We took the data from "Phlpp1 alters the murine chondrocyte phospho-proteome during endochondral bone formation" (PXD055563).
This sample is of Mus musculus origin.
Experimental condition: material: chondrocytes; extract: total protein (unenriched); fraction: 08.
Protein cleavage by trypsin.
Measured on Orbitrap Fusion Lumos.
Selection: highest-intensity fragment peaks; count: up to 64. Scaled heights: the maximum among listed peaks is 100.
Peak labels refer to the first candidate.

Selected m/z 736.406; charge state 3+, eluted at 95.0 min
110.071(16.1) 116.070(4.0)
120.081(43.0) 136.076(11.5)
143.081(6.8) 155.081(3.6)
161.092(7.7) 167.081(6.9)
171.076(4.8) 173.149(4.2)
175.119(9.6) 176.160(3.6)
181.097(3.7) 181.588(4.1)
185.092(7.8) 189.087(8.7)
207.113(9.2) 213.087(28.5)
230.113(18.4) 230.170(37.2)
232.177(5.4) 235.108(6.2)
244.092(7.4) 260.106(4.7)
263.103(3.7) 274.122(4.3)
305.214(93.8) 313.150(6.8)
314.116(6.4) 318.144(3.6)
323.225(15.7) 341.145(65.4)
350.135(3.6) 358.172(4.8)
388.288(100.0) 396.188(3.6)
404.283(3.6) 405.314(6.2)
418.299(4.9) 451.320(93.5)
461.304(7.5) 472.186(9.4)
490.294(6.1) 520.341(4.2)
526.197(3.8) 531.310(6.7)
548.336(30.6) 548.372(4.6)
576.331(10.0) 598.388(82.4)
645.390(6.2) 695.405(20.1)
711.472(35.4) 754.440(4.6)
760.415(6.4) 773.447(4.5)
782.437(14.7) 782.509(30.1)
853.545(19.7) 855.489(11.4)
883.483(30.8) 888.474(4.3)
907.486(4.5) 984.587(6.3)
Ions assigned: imm(F) = 120.081; a(2) = 161.092; b(2)-H2O = 171.076; b(2) = 189.087; internal MAA = 274.122; intact tag = 305.214; b(3)-H2O = 318.144; internal PDQ = 341.145; internal SFD = 350.135; y(1) = 451.320; internal PDQM = 472.186; y(2) = 598.388; internal DK[+304.2071]P = 645.390; internal FDK[+304.2071] = 695.405; y(3) = 711.472; internal DK[+304.2071]PD = 760.415; internal K[+304.2071]PDQ = 773.447; internal SFDK[+304.2071] = 782.437; y(4) = 782.509; y(5) = 853.545; a(5) = 855.489; b(5) = 883.483; y(6) = 984.587
Plausible peptides:
1. TSFDK[+304.2071]PDQMAALFK[+304.2071] (confidence 99%)
Modifications: a TMTpro tag on K5 and a TMTpro tag on K14
Molecular formula: C88[13C]14H161N19[15N]4O28S
Explained intensity: 58%
Bonds covered: 8 of 13
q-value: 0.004
From protein: Nck-associated protein 1 (Nckap1, P28660)
Protein positions: 882-895
Organism: Mus musculus
Residues whose order the peaks leave open: T1-S2, F3-K5, P6-Q8